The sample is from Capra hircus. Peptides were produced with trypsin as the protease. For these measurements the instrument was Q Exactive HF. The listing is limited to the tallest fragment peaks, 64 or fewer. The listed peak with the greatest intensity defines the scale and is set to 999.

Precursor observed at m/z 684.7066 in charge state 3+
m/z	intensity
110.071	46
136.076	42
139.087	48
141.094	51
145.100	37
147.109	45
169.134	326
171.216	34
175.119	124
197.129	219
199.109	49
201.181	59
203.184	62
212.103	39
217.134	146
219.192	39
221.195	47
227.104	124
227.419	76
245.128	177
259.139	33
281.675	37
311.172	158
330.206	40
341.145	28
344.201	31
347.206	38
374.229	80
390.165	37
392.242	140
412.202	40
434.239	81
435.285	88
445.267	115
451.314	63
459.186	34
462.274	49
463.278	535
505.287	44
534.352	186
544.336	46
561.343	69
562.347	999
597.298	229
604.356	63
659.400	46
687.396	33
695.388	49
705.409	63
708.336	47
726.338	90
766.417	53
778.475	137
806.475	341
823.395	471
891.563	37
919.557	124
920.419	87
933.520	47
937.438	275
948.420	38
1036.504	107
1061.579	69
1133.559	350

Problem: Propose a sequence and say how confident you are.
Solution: (+304.21)-SAVPFLPVNPEYSATR [0.99]

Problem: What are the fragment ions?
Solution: 136.076 -> Y immonium, 169.134 -> VP-CO internal, 175.119 -> y1, 197.129 -> VP internal, 199.109 -> PE-CO internal, 212.103 -> NP internal, 217.134 -> PF-CO internal, 227.104 -> PE internal, 245.128 -> PF internal, 259.139 -> y2-NH3, 311.172 -> PVN internal, 341.145 -> NPE internal, 347.206 -> y3, 390.165 -> PEY internal, 392.242 -> b1, 412.202 -> y7^2, 434.239 -> y4, 435.285 -> a2, 445.267 -> b2-H2O, 463.278 -> b2, 534.352 -> a3, 544.336 -> b3-H2O, 562.347 -> b3, 597.298 -> y5, 659.400 -> b4, 708.336 -> y6-H2O, 726.338 -> y6, 778.475 -> a5, 806.475 -> b5, 823.395 -> y7, 891.563 -> a6, 919.557 -> b6, 920.419 -> y8-NH3, 937.438 -> y8, 1036.504 -> y9, 1133.559 -> y10

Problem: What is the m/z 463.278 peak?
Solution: m/z 463.278 represents b2, namely the first 2 residues (SA), charge 1+.